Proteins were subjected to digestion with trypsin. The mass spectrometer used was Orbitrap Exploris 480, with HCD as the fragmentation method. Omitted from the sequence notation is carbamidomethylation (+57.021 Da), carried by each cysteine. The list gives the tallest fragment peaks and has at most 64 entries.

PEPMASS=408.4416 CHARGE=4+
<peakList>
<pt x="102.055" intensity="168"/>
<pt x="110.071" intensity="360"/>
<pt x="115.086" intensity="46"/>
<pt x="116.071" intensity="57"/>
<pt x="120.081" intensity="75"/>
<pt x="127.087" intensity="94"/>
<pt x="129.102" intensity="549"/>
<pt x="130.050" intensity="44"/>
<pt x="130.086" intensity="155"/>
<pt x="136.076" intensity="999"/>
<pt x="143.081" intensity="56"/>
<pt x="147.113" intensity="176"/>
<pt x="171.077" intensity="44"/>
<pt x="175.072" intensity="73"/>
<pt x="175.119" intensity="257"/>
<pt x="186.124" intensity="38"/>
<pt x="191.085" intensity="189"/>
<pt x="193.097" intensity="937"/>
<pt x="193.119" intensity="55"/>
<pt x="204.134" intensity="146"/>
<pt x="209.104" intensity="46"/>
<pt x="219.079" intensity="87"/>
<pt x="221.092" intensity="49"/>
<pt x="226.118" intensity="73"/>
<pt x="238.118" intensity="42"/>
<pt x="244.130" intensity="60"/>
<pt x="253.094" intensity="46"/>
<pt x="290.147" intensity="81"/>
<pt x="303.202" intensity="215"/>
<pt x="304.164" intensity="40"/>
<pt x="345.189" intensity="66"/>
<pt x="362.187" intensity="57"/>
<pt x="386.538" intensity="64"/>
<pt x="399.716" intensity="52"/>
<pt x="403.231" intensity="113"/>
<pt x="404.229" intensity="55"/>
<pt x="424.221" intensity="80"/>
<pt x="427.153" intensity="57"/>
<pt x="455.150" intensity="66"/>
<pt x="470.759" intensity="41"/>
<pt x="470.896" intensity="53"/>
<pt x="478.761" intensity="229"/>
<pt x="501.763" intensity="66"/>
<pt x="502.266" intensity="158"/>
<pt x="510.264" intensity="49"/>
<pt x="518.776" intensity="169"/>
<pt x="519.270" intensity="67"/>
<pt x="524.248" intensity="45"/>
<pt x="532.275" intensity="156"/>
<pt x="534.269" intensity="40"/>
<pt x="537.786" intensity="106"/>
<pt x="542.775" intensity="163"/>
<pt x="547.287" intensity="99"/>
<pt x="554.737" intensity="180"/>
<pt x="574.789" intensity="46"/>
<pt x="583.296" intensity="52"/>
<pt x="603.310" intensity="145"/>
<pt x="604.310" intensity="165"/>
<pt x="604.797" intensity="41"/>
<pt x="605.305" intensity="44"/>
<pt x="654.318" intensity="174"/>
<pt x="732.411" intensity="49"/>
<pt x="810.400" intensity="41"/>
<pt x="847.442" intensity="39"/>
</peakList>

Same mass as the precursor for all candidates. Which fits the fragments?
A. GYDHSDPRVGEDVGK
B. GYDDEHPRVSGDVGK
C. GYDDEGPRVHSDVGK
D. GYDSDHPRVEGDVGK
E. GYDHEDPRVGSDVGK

D
Count the b and y ions that match: 6 for A, 5 for B, 5 for C, 8 for D and 5 for E.

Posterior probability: 99%
Fragment annotation:
Imm-Y: 136.076
a2: 193.097
y1-H2O: 129.102
Imm-H: 110.071
y9^2+: 478.761
y3: 303.202
y1: 147.113
internal PRVEGD: 654.318
Imm-E: 102.055
y1-NH3: 130.086
y2: 204.134
y10^2+: 547.287
internal DSDH: 455.150
y13^3+: 470.896
b2: 221.092
internal DH: 253.094
y11^2+: 604.797
y2-H2O: 186.124